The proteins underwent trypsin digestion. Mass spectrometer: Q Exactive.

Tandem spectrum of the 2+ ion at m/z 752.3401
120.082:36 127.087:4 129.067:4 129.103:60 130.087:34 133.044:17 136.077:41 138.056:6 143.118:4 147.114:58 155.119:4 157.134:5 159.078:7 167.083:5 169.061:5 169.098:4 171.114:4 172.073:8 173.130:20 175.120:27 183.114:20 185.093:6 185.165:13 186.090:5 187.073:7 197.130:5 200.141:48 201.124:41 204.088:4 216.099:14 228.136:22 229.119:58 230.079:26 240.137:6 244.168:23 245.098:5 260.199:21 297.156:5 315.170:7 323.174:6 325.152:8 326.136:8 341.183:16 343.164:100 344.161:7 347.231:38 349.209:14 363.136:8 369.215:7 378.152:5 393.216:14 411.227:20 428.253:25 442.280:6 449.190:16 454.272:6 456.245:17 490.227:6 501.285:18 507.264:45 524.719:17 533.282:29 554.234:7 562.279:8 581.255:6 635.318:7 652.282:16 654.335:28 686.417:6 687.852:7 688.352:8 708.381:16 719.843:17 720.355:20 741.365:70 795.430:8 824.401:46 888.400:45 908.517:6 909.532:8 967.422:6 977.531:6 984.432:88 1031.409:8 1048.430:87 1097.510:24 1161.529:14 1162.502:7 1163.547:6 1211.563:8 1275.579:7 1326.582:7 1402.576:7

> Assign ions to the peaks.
[(343.164, "b3"), (984.432, "y8-CH4SO"), (1048.430, "y8"), (741.365, "y6"), (129.103, "y1-H2O"), (229.119, "b2"), (147.114, "y1"), (200.141, "int(NL-CO)"), (824.401, "y7-CH4SO"), (888.400, "y7"), (507.264, "y4"), (201.124, "a2"), (347.231, "y3"), (120.082, "Imm-F"), (130.087, "y1-NH3"), (654.335, "y5"), (230.079, "int(DN)"), (428.253, "a4"), (228.136, "int(NL)"), (260.199, "y2"), (456.245, "b4"), (133.044, "Imm-C(cam)"), (524.719, "y8²⁺"), (1161.529, "y9"), (1211.563, "y10-CH4SO"), (1031.409, "y8-NH3"), (325.152, "b3-H2O"), (326.136, "b3-NH3"), (1275.579, "y10"), (315.170, "a3"), (1326.582, "y11-CH4SO"), (581.255, "y9²⁺")]

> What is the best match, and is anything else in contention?
LDNLC[+57.0215]M[+15.9949]SFC[+57.0215]SLK 99%

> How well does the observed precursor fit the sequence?
The m/z calculates to 752.3357, so the error is +5.9 ppm.

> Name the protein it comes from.
Aspartyl aminopeptidase-like protein (Q8LF32), residues 263 to 274; it is shared, with other genes numbering 1.